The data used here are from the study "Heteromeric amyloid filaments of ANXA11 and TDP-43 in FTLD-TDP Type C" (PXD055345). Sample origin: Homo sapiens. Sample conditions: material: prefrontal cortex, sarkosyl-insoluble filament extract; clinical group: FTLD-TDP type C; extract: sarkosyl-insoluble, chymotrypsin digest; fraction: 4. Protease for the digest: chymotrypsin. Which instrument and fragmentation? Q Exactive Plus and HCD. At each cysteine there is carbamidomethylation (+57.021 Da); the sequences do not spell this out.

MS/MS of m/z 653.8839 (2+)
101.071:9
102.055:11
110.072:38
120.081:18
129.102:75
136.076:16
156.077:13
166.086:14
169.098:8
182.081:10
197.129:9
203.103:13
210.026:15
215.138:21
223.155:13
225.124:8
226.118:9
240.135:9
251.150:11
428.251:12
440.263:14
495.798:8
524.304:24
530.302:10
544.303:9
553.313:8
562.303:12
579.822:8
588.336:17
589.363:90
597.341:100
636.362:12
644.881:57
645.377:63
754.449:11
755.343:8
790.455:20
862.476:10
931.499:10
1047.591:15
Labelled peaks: 428.25 -> y5, 754.45 -> y8 +GIR, 589.36 -> y12++, 553.31 -> b5, 440.26 -> b8++ +GIR, 1047.59 -> b10 +PA, 524.30 -> b10++, 588.34 -> b12++ +GA, 495.80 -> y10-NH3++, 225.12 -> b2-H2O, 862.48 -> b8-NH3, 544.30 -> b11-NH3++, 579.82 -> b12-NH3++, 102.06 -> a1, 215.14 -> a2, 644.88 -> p-H2O++, 645.38 -> p-NH3++, 169.10 -> internal-PA, 226.12 -> internal-PAG
Peptide candidates: {"ELGPRGIRPAGAL": "90%"}
Molecular formula: C57H99N19O16; Calculated monoisotopic mass: 1305.7517 Da; Intensity explained: 48%; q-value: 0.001; Protein: Protoporphyrinogen oxidase (PPOX, P50336); Position in protein: 55-67; Taxon: Homo sapiens; Neutral mass: 1305.753 Da; Stretches of unproven order: L2-R5, G6-R8, P9-A10, G11-A12